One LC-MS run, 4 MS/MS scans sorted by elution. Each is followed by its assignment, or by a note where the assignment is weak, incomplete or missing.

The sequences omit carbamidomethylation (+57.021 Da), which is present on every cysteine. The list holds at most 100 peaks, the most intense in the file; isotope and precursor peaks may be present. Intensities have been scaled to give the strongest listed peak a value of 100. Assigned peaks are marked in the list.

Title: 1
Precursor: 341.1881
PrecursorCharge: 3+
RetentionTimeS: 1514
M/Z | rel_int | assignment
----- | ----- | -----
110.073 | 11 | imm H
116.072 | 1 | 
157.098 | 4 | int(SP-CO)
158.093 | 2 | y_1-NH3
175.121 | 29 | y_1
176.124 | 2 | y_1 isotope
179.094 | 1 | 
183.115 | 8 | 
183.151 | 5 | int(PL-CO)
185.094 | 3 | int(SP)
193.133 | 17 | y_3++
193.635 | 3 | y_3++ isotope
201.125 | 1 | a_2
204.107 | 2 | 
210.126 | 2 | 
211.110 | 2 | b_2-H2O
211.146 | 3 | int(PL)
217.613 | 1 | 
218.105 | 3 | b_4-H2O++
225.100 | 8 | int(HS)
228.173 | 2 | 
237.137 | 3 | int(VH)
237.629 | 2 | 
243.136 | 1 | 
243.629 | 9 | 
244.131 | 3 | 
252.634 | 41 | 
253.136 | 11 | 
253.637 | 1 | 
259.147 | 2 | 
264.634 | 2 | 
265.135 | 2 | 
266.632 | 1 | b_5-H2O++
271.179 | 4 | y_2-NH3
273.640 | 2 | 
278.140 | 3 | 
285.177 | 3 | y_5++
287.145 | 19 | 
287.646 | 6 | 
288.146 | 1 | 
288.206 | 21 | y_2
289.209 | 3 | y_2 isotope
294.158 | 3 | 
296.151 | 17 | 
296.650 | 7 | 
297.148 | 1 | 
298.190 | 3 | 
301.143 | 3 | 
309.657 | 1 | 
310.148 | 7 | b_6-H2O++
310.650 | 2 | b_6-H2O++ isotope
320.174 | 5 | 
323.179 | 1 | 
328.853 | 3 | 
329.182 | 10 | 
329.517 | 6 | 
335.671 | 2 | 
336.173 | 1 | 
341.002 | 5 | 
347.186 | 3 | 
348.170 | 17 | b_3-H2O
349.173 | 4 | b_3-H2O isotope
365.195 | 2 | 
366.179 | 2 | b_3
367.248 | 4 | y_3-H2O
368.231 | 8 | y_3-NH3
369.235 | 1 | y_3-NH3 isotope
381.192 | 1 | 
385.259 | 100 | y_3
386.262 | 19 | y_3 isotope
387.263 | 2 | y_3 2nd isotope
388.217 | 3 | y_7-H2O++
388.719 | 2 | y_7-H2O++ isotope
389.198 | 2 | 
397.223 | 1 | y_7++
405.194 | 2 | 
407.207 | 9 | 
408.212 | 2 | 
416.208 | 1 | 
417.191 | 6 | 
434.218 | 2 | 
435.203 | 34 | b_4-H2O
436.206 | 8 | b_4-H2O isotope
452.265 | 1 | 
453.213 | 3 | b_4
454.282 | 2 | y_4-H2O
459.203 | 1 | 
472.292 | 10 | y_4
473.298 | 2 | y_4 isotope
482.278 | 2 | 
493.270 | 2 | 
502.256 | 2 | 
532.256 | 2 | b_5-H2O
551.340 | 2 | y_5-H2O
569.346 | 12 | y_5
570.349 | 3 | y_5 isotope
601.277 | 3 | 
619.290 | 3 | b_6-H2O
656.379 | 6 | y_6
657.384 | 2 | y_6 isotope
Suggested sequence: Q(+0.98)VHSPSPLR - strong
Formula: C44H72N14O14; Precursor neutral mass: 1020.542 Da

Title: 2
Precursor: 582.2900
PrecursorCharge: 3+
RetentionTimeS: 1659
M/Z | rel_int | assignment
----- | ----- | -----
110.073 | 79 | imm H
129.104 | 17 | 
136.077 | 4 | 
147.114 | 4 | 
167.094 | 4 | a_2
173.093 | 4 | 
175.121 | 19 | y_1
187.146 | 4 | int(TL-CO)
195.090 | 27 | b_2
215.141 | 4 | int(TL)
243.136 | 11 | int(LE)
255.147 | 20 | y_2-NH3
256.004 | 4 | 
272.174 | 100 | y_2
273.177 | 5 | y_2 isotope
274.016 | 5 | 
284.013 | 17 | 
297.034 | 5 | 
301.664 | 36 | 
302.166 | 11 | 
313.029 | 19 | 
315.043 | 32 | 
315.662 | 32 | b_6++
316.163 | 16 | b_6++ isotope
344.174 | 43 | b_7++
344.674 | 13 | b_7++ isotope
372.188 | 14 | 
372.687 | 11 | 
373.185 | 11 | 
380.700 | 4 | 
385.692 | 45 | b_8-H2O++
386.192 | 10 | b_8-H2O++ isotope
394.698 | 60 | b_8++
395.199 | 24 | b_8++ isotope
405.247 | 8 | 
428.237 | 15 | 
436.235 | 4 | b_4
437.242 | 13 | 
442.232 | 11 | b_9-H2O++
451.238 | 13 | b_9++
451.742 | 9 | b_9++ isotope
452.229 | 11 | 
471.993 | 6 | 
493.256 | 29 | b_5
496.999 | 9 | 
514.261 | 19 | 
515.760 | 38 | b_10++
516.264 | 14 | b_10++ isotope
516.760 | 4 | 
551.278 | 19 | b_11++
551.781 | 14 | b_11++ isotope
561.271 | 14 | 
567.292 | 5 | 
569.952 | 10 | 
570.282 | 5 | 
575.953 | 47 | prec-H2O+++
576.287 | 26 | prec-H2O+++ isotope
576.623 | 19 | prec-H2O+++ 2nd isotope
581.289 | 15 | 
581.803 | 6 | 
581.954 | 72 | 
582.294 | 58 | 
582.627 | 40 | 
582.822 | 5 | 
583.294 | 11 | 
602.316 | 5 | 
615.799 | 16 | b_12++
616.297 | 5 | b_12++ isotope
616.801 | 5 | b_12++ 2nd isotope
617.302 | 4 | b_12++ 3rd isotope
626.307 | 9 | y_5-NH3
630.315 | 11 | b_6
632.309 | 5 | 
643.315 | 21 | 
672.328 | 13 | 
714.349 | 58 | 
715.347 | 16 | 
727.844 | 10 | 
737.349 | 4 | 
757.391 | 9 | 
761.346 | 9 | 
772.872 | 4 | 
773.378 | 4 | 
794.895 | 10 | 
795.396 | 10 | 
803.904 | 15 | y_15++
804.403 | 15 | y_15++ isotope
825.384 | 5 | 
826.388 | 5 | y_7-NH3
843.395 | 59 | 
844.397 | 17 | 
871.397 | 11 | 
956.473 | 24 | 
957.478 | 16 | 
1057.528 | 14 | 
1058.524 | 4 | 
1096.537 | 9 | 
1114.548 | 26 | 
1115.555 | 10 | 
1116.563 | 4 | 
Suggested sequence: HGQLGHGTLEAELEPR via the M+1 peak - moderate
Precursor neutral mass: 1743.848 Da (M+1 peak)

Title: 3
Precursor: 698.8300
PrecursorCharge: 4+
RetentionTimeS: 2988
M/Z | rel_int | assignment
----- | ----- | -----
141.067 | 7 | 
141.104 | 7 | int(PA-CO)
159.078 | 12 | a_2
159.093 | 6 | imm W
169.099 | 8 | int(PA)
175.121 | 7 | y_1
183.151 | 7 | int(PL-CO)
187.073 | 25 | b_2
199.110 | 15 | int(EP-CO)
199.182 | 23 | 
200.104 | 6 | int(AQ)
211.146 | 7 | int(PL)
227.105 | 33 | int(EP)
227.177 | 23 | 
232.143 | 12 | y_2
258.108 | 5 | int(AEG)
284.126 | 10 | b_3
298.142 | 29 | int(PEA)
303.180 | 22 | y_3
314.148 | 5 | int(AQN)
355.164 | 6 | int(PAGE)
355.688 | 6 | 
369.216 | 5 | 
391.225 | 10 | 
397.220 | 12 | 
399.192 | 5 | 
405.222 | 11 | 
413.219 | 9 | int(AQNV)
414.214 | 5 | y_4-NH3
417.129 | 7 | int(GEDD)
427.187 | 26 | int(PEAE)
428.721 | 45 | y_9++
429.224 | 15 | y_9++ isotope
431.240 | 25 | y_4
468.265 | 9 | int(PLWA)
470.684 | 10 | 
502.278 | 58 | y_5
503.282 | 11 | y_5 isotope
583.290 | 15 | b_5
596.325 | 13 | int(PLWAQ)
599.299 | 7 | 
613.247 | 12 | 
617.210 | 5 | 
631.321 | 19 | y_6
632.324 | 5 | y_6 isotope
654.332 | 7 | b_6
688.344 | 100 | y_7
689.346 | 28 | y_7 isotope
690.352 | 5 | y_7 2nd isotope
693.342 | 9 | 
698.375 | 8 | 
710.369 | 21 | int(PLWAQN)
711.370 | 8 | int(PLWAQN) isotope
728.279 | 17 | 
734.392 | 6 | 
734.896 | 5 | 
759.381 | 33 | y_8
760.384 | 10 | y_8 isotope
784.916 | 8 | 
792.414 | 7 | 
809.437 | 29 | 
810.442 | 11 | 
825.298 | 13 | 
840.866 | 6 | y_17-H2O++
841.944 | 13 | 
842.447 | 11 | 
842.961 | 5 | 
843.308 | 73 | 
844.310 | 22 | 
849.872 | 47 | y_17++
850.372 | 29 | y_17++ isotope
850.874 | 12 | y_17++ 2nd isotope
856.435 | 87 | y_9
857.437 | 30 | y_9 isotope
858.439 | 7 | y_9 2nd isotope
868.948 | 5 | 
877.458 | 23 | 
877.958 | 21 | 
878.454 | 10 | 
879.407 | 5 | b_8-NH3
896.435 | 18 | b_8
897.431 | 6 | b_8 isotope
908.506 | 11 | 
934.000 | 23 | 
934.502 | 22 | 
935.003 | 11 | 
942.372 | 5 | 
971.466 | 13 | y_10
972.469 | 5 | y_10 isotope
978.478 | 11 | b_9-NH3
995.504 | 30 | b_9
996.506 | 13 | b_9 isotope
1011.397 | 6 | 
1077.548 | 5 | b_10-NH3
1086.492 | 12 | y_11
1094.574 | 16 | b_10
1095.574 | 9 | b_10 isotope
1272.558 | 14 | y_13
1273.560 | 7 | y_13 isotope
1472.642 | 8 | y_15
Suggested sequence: GEPLWAQNVVPEAEGEDDPAGEAQAGR - very strong
Formula: C118H178N34O45; Precursor neutral mass: 2791.291 Da

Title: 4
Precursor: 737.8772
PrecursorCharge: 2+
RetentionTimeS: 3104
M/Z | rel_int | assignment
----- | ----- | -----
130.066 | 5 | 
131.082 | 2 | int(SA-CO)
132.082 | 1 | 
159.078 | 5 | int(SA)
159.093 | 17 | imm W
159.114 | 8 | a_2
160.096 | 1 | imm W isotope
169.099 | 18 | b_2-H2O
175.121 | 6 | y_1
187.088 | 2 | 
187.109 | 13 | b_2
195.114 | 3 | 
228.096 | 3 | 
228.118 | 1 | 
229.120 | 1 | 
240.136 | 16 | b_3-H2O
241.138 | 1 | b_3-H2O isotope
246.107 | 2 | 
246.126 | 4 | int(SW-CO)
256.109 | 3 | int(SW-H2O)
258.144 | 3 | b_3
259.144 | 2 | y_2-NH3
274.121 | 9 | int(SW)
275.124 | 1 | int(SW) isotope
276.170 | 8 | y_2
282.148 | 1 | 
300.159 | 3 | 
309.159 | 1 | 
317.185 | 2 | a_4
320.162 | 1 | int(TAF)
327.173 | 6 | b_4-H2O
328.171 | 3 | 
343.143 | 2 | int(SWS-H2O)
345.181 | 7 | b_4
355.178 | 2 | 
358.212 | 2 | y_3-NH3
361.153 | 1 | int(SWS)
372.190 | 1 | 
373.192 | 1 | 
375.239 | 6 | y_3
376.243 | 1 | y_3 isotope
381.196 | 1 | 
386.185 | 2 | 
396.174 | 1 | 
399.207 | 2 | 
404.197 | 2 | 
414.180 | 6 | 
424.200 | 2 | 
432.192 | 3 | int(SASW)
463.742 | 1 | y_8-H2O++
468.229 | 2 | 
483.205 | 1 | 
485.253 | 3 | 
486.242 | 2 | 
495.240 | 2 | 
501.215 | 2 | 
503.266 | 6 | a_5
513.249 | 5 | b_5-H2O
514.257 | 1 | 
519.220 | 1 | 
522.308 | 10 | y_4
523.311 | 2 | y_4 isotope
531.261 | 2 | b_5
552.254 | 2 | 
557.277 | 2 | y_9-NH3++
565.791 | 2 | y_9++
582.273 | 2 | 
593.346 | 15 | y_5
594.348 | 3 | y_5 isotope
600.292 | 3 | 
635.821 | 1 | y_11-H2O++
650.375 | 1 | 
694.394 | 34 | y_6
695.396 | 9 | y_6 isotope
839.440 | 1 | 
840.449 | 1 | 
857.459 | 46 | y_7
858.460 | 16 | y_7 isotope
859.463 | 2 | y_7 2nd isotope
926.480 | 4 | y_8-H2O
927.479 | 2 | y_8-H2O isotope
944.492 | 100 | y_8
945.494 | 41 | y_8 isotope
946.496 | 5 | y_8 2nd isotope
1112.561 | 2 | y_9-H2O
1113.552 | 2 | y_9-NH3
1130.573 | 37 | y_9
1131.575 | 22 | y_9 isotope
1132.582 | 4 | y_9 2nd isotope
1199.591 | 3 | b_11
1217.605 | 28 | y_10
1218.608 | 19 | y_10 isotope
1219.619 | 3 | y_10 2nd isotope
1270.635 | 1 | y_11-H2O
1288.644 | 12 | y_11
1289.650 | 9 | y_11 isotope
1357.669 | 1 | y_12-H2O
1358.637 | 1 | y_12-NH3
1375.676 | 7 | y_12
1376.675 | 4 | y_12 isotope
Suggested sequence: VSASWSYTAFVTR - very strong
Formula: C68H99N17O20; Precursor neutral mass: 1473.740 Da

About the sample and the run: The sample was prepared from Homo sapiens. Cleaved with trypsin. The experiment used HCD for fragmentation.